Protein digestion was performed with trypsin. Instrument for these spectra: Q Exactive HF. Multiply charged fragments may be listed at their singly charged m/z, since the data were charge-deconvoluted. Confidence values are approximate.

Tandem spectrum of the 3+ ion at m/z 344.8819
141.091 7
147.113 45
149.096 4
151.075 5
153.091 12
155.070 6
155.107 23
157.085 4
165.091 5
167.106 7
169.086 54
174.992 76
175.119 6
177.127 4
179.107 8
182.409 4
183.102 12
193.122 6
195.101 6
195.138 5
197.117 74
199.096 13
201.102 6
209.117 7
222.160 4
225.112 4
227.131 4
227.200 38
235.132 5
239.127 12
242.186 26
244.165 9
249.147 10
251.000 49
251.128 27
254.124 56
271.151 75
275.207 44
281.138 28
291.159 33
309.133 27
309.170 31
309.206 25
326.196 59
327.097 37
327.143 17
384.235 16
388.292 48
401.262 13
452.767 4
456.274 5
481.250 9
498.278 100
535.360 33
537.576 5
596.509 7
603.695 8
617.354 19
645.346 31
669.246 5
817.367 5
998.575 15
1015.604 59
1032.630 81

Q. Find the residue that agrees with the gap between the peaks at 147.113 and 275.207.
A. The gap comes to 128.094. The residue that fits is lysine (K), residue mass 128.095.

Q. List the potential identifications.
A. NRLNFLKK
Reliability: 99%

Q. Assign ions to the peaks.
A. 147.113 y1 | 254.124 b2-NH3 | 271.151 b2 | 275.207 y2 | 384.235 b3 | 388.292 y3 | 481.250 b4-NH3 | 498.278 b4 | 535.360 y4 | 617.354 a5 | 645.346 b5 | 1032.630 precursor